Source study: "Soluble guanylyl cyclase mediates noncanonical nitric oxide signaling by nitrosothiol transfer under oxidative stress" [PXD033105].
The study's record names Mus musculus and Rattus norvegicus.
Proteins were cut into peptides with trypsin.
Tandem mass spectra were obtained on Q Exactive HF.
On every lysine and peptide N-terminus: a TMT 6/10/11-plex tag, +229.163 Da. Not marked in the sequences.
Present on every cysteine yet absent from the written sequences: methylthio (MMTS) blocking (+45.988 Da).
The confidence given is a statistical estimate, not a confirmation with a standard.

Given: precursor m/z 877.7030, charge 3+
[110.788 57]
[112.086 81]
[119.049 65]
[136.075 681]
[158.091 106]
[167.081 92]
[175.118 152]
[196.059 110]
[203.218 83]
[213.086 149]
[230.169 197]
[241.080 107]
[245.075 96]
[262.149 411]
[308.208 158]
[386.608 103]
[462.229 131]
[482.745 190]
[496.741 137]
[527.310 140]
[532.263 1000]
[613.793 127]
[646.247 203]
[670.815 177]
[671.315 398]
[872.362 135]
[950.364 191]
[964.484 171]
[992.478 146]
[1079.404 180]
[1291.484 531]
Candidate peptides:
* RASVCAEAYNPDEEEDDAESR (prob. 0.90)
Modified residues: only the fixed ones
Elemental formula: C102[13C]4H164N29[15N]O44S2
Theoretical neutral mass: 2630.1064 Da
Explained intensity: 77%
Bond coverage: 9 of 20
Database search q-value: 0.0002
Measured neutral mass: 2630.087 Da
Assigned peaks: {"b(8)(2+)": 532.26, "imm(Y)": 136.08, "y(11)": 1291.48, "y(2)": 262.15, "y(11)(2+)": 646.25, "whole tag": 230.17, "y(8)": 950.36, "y(9)": 1079.40, "b(10)(2+)": 670.82, "a(7)": 964.48, "y(1)": 175.12, "int. PD": 213.09, "b(7)": 992.48, "b(3)-17": 527.31, "b(7)(2+)": 496.74, "y(4)": 462.23, "b(9)(2+)": 613.79, "y(1)-17": 158.09, "int. DE": 245.08, "imm(R-17)": 112.09}